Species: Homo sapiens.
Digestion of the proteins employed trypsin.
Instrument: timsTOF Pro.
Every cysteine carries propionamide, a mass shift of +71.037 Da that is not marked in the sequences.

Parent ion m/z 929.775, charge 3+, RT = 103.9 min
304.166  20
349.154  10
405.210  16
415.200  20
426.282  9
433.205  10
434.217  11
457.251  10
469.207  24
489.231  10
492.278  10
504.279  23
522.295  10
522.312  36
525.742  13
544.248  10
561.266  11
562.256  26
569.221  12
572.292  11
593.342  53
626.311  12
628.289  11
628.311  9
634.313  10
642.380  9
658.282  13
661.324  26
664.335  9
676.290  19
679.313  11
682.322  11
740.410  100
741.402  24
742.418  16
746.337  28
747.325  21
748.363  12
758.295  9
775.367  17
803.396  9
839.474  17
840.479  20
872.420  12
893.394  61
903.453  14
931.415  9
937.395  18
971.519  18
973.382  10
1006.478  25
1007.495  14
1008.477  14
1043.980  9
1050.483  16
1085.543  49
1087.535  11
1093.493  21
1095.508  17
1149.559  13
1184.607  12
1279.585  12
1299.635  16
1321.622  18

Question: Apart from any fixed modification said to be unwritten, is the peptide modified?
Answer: The answer is yes: oxidation on M1 and oxidation on M8.

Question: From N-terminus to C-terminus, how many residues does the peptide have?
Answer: 23 residues in total.

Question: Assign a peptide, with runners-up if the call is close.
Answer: M(ox)VDSLVEM(ox)LVETSDLSIFCFYSR
P(correct): 99%

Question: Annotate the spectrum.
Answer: {"y6": 893.39, "y5": 746.34, "b5": 562.26, "b6": 661.32, "y7": 1006.48, "y8": 1093.49, "b8": 937.40, "y10": 1321.62, "b9": 1050.48, "b10": 1149.56, "y4": 572.29, "b5-H2O": 544.25}
Probable co-eluting peptide: FGVEQDVDMVFASFIR, 2+, precursor 930.46. Ions: b3 304.17, b4 433.21, b5 561.27, y5 593.34, b6 676.29, y6 740.41, y7 839.47, y9 1085.54, y10 1184.61, y11 1299.64